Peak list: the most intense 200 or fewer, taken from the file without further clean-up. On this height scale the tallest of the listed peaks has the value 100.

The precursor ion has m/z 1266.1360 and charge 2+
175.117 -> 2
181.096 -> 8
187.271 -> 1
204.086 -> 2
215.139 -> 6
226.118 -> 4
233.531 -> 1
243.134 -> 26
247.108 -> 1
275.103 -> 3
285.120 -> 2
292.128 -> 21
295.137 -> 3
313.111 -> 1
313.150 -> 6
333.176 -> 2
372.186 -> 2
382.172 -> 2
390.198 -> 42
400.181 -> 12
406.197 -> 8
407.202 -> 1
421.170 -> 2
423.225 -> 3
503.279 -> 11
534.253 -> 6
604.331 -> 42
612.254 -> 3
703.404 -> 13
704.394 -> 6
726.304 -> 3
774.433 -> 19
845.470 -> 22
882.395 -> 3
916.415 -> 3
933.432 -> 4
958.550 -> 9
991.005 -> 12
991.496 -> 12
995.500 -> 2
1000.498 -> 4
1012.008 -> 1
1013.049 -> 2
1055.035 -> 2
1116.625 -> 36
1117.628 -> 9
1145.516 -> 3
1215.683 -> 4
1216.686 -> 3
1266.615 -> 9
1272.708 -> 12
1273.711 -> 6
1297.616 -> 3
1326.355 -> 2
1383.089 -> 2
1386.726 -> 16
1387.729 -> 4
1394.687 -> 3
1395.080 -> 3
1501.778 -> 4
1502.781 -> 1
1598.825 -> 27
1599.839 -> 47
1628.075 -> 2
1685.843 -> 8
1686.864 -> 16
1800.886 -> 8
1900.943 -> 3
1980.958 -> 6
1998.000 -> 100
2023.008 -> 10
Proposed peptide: IEYQPTNSPDNGVGTLAAVTIGGEK
How sure: secure, 99%
Next best: n/a
Modifications: none
Elemental formula: C109H175N29O40
Monoisotopic mass: 2530.2551 Da
Precursor error: +0.9 ppm
Intensity explained: 80%
Cleavages seen: 19 of 24
Organism: Sordaria macrospora
Residues whose order the peaks leave open: I1-E2, T6-N7, G14-T15, G23-K25
Annotation: 215.139 is a_2 | 226.118 is QP internal | 243.134 is b_2 | 292.128 is YQ internal | 295.137 is PTN-H2O internal | 313.150 is PTN internal | 333.176 is y_3 | 372.186 is y_4-H2O | 390.198 is y_4 | 400.181 is PTNS internal | 406.197 is b_3 | 407.202 is b_3 13C | 421.170 is EYQ internal | 503.279 is y_5 | 534.253 is b_4 | 604.331 is y_6 | 703.404 is y_7 | 774.433 is y_8 | 845.470 is y_9 | 916.415 is b_8-NH3 | 933.432 is b_8 | 958.550 is y_10 | 991.005 is y_21-NH3++ | 1055.035 is y_22-NH3++ | 1116.625 is y_12 | 1117.628 is y_12 13C | 1145.516 is b_10 | 1215.683 is y_13 | 1216.686 is y_13 13C | 1272.708 is y_14 | 1273.711 is y_14 13C | 1501.778 is y_16 | 1502.781 is y_16 13C | 1598.825 is y_17 | 1599.839 is y_17 13C | 1685.843 is y_18 | 1900.943 is y_20 | 1980.958 is y_21-NH3 | 1998.000 is y_21

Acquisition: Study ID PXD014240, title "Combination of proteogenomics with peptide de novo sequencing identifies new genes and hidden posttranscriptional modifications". The sample was obtained from Sordaria macrospora. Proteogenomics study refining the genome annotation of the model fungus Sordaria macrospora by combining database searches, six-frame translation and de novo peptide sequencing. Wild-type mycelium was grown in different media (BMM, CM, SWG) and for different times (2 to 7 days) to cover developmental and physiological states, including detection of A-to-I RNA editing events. Experimental condition: strain: R19027 (wild type); genotype: wild type; genome: PRJNA391581; material: mycelium; time: 7 days; medium: BMM liquid medium; method: trypsin digestion, pH 8. Proteolysis was carried out with trypsin.